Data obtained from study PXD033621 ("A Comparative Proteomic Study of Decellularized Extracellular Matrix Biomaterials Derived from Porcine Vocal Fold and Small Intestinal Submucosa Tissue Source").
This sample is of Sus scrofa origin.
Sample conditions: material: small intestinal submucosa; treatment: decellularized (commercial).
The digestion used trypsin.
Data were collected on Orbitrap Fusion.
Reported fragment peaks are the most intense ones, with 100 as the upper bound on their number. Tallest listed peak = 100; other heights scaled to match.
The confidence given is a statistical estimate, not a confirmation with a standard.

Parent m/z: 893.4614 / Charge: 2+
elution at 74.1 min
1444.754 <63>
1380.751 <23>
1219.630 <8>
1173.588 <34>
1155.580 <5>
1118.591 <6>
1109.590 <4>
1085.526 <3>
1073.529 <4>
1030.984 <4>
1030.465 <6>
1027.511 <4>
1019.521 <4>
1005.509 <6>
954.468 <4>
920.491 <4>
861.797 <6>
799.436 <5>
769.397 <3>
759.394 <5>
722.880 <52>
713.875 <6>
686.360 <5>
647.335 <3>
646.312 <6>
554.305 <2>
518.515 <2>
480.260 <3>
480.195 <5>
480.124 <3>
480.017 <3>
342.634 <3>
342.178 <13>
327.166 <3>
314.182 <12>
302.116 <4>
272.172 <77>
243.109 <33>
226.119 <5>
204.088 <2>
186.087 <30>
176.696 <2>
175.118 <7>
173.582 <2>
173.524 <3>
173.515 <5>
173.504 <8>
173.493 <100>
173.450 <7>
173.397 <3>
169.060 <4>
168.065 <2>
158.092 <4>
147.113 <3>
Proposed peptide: NAGVPQTLM(ox)VITSADPR [99%]
Modifications: oxidation on M9; Elemental formula: C75H128N22O26S; Mass error: -0.5 ppm; Backbone bonds with an ion: 10 of 16; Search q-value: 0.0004; Neutral mass: 1784.908 Da; Residues the ladder does not order: N1-A2, P5-Q6, M9-V10, T12-D15
Marked peaks:
y1: 175.118
y2: 272.172
y6: 646.312
y7: 759.394
y9: 1005.509
y10: 1118.591
y11: 1219.630
y13: 1444.754
y13++: 722.880
b2: 186.087
b3: 243.109
b4: 342.178
b10: 1027.511
y13-CH4SO: 1380.751
y13-H2O++: 713.875
b2-NH3: 169.060
a2: 158.092
a4: 314.182
internal PQ: 226.119
internal PQT: 327.166